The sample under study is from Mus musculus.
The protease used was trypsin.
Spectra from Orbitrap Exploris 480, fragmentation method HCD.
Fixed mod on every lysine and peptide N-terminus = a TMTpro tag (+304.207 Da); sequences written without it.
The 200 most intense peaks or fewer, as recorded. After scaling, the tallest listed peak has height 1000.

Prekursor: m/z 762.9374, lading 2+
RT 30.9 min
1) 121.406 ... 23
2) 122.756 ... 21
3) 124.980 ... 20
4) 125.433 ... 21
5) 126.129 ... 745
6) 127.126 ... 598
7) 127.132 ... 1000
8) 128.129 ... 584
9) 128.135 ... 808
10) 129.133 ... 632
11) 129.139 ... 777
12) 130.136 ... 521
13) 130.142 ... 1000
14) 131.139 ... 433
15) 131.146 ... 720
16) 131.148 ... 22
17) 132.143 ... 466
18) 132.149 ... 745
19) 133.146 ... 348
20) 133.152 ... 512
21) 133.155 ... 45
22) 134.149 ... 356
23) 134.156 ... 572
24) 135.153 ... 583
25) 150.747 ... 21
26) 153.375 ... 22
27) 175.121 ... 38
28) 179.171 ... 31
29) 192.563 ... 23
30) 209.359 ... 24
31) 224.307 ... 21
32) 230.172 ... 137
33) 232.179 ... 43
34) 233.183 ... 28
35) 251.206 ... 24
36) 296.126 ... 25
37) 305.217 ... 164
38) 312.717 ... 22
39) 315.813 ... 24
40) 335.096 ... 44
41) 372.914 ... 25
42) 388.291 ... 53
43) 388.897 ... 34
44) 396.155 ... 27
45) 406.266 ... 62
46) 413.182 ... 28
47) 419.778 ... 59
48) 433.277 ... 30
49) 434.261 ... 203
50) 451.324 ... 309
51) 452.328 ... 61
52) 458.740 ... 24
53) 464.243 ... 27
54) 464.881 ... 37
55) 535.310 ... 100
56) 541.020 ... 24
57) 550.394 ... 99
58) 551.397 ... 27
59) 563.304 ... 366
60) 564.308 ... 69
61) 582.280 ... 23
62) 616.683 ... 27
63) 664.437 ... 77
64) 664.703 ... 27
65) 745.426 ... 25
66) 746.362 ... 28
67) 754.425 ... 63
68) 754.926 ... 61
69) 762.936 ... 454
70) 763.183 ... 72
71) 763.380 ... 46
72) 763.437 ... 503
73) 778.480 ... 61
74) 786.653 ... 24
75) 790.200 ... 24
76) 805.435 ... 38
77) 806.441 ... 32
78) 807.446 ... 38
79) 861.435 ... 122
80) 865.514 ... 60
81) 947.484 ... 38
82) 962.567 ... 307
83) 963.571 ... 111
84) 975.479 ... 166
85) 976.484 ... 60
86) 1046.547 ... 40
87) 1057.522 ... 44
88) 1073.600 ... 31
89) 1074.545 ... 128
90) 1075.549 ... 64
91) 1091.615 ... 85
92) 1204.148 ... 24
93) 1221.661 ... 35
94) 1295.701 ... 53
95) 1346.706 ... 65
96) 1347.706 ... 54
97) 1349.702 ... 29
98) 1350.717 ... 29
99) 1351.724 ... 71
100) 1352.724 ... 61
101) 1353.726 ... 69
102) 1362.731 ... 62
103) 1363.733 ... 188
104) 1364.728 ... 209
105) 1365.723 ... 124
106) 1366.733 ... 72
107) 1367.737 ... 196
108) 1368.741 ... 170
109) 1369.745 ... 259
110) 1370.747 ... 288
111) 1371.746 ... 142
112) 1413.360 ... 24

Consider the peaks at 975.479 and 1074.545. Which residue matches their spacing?
Between the peaks lies a gap of 99.066, matching valine (V), for which the residue mass is 99.068.

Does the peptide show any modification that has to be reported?
No reportable modification.

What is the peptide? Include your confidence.
EEPSNNVK
Estimated confidence: 99%

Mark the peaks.
127.132 is reporter; 130.142 is reporter; 128.135 is reporter; 129.139 is reporter; 132.149 is reporter; 126.129 is reporter; 131.146 is reporter; 129.133 is reporter; 127.126 is reporter; 128.129 is reporter; 135.153 is reporter; 134.156 is reporter; 130.136 is reporter; 133.152 is reporter; 763.437 is precursor++ isotope; 132.143 is reporter; 762.936 is precursor++; 131.139 is reporter; 563.304 is b2; 134.149 is reporter; 133.146 is reporter; 451.324 is y1; 962.567 is y6; 434.261 is b1; 975.479 is b6; 305.217 is intact tag; 1074.545 is b7; 861.435 is b5; 963.571 is y6 isotope; 535.310 is a2; 550.394 is y2; 1091.615 is y7; 664.437 is y3; 564.308 is b2 isotope; 1075.549 is b7 isotope; 754.425 is precursor-NH3++; 406.266 is a1; 754.926 is precursor-NH3++ isotope; 778.480 is y4; 452.328 is y1 isotope; 976.484 is b6 isotope; 865.514 is y5; 133.155 is reporter; 1057.522 is b7-NH3; 1046.547 is a7; 947.484 is a6; 1073.600 is y7-H2O; 413.182 is int(PSNN); 551.397 is y2 isotope; 131.148 is reporter